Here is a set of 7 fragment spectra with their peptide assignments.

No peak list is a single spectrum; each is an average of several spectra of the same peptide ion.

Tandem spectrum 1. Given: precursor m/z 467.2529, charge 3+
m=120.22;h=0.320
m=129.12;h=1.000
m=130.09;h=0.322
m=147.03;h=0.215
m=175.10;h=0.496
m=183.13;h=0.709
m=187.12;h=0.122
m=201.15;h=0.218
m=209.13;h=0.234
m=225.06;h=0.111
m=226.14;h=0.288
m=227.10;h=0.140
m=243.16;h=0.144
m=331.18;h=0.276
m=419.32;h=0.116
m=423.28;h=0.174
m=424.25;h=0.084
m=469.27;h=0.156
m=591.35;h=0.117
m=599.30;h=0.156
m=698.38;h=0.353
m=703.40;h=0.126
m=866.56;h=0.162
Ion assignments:
147.03  b_2^2
175.10  y_1
331.18  y_3
591.35  b_5
866.56  y_8
Peptide: KYNQGLIDHVGR [probable]

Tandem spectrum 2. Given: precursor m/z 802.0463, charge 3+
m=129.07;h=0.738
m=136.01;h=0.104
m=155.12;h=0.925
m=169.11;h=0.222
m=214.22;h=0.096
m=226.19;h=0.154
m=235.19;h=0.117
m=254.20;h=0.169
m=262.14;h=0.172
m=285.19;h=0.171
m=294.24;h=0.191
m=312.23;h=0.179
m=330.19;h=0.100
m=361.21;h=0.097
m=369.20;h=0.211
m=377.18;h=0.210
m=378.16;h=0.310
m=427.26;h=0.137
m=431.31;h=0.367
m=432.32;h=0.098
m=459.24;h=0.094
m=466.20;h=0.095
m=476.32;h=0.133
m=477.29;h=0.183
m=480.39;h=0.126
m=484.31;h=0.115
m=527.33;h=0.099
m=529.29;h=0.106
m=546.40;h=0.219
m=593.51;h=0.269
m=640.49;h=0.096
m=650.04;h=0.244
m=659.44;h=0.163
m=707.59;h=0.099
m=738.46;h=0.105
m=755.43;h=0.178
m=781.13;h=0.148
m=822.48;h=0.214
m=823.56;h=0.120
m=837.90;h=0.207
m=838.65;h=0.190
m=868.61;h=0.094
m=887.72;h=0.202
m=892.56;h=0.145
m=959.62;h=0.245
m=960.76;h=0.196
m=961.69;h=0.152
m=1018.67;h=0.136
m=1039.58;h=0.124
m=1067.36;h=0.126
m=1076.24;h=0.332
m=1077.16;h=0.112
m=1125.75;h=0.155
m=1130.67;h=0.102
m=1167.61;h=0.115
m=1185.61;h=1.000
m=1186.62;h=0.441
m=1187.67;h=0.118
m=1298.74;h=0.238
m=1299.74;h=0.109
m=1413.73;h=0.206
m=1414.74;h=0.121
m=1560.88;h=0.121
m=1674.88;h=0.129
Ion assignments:
129.07  y_1-H2O
136.01  Imm-Y
155.12  b_2
226.19  a_3
254.20  b_3
294.24  y_2
330.19  y_5^2
369.20  b_4
431.31  y_3
432.32  y_3+i
466.20  b_5-H2O or y_11-H2O^3
480.39  y_7^2
484.31  b_5
529.29  y_4-NH3
546.40  y_4
593.51  y_9^2
650.04  y_10^2 or b_12-H2O^2
659.44  y_5
707.59  y_11^2
781.13  y_12^2
822.48  y_6
823.56  y_6+i
837.90  y_13^2
887.72  y_14^2
959.62  y_7
1018.67  y_16^2
1076.24  y_17^2
1125.75  y_18^2
1167.61  y_9-H2O
1185.61  y_9
1186.62  y_9+i
1298.74  y_10
1299.74  y_10+i
1413.73  y_11
1414.74  y_11+i
1560.88  y_12
1674.88  y_13
Peptide: GPVDDFVNFDLPEHYIDHFK [secure]

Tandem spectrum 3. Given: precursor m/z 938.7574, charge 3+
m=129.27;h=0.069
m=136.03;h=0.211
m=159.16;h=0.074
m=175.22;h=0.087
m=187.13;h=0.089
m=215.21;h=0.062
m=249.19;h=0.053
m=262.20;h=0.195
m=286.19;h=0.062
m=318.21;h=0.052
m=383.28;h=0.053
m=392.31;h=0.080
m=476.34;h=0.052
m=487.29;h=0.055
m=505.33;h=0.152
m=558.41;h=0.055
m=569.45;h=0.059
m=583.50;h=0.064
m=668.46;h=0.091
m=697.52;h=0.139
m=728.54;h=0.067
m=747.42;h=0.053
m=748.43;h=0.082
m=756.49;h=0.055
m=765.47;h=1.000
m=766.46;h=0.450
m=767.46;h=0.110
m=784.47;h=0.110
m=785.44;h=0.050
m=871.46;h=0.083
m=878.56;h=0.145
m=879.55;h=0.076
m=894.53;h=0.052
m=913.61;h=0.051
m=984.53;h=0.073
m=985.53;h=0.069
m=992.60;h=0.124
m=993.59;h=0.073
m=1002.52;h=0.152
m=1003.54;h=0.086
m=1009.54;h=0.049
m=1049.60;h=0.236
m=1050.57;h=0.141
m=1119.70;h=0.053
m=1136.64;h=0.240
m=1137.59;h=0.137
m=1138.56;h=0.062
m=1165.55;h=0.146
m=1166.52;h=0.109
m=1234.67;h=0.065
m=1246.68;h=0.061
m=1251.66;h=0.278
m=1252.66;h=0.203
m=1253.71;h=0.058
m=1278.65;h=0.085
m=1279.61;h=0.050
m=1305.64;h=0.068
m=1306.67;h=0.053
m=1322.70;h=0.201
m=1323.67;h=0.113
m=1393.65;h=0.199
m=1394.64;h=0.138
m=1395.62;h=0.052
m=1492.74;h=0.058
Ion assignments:
136.03  Imm-Y
159.16  Imm-W
175.22  y_1
262.20  y_2
286.19  b_3
383.28  y_6^2
487.29  y_4-H2O
505.33  y_4
583.50  b_10^2
668.46  y_5
697.52  b_12^2
748.43  y_6-NH3
756.49  a_7
765.47  y_6
766.46  y_6+i
784.47  b_7
785.44  b_7+i
871.46  b_8
878.56  y_7
879.55  y_7+i
984.53  b_9-H2O
992.60  y_8
993.59  y_8+i
1002.52  b_9
1003.54  b_9+i
1049.60  y_9
1050.57  y_9+i
1119.70  y_10-NH3
1136.64  y_10
1165.55  b_10
1166.52  b_10+i
1234.67  y_11-NH3
1251.66  y_11
1252.66  y_11+i
1278.65  b_11
1279.61  b_11+i
1305.64  y_12-NH3
1306.67  y_12-NH3+i
1322.70  y_12
1323.67  y_12+i
1393.65  b_12
1394.64  b_12+i
1492.74  b_13
Peptide: GNNVDHFSMYLDVADSGNLPYGWSR [secure]

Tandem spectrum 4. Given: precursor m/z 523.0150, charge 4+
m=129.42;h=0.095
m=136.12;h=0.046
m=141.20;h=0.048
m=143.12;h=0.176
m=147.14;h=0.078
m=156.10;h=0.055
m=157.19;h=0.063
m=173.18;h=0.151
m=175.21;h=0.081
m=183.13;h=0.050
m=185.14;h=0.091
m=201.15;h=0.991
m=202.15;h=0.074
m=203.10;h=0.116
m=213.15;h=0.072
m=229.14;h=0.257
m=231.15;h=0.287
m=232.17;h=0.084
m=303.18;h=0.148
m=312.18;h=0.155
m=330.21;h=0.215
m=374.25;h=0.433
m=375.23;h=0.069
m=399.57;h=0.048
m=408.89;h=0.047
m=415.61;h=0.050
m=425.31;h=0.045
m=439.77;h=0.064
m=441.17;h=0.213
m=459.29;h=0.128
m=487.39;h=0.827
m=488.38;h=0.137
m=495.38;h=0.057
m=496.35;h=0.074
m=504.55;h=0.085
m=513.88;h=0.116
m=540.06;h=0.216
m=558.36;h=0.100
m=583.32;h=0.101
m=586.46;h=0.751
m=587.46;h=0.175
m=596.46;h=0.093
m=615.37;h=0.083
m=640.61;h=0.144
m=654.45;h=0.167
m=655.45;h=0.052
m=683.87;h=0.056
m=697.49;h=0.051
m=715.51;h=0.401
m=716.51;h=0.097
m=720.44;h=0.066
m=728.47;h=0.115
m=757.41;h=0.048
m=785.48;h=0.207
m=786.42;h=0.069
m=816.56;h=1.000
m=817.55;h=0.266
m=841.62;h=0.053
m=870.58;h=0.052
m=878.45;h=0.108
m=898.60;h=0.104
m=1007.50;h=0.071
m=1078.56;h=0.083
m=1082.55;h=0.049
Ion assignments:
136.12  Imm-Y
143.12  a_2
147.14  y_1
213.15  y_3^2
425.31  y_3
439.77  y_8^2
495.38  y_9-H2O^2
496.35  y_4
504.55  y_9^2
540.06  y_10^2
583.32  y_5
596.46  y_11^2
654.45  b_6
655.45  b_6+i
720.44  y_6
757.41  a_7
785.48  b_7
786.42  b_7+i
870.58  a_8
878.45  y_8
898.60  b_8
1007.50  y_9
1078.56  y_10
1082.55  b_10
Peptide: GITRPEMIIAESAHSAYDK [secure]

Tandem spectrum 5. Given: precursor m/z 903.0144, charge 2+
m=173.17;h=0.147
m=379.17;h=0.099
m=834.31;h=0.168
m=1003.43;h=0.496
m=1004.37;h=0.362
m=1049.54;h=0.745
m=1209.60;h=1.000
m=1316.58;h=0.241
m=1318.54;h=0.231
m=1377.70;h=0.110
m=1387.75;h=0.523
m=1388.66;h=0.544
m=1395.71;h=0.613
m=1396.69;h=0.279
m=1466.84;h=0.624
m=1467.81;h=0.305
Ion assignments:
1049.54  y_10
1209.60  y_11
1377.70  y_13-H2O
1395.71  y_13
1396.69  y_13+i
1466.84  y_14
1467.81  y_14+i
Peptide: KPIASVC(cam)HGQLILAAAR [probable]

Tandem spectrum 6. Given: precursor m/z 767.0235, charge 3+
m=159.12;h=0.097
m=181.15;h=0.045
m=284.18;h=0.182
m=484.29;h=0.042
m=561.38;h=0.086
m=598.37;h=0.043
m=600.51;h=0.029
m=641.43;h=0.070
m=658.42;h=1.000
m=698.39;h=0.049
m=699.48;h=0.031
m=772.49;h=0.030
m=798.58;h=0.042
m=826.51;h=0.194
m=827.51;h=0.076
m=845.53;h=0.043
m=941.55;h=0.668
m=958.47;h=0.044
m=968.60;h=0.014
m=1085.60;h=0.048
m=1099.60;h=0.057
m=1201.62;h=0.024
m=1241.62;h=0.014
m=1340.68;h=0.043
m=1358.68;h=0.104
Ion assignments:
159.12  Imm-W
484.29  b_4
561.38  y_5
641.43  y_6-NH3
658.42  y_6
798.58  a_7
826.51  b_7
941.55  y_8
1085.60  b_9
1099.60  y_10
1340.68  b_12-H2O
1358.68  b_12
Peptide: KPEEGWVMQDGTPWPGNNTR [probable]

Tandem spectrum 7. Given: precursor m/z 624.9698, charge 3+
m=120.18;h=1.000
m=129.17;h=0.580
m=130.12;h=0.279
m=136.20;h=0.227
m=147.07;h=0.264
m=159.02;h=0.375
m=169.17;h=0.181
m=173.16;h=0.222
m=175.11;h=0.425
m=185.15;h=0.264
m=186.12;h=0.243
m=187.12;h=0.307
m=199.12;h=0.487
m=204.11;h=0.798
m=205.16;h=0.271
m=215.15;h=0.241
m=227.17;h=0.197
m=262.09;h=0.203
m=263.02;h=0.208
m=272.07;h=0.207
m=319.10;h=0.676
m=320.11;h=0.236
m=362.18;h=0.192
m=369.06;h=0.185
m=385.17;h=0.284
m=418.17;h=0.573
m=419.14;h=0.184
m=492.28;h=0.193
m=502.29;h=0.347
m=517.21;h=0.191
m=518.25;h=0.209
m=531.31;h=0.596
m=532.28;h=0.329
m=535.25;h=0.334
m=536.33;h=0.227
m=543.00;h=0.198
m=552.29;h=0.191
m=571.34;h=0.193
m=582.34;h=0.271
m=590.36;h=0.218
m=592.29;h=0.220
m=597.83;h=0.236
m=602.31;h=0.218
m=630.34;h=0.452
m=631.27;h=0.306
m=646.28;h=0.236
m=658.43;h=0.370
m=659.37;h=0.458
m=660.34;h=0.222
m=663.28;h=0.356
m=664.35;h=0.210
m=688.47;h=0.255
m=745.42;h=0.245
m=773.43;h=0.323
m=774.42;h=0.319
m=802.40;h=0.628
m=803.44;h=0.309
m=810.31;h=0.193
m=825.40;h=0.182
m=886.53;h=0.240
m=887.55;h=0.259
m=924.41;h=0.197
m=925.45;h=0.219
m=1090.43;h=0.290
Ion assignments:
120.18  Imm-F
147.07  y_1
159.02  Imm-W
175.11  b_3^2
187.12  y_2-NH3
204.11  y_2
319.10  y_3
418.17  y_4
419.14  y_4+i
517.21  b_4-H2O
518.25  b_4-NH3
531.31  y_5
535.25  b_4
630.34  y_6
646.28  b_5-NH3
663.28  b_5
745.42  y_7
802.40  y_8
803.44  y_8+i
810.31  b_6
924.41  b_7
Peptide: KGYWQFNM(ox)GDVLVDGK [secure]

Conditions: Sample species: Zea mays. MS2 fragmentation method: HCD. Fragments were measured at unit resolution, so match them within 0.5 m/z.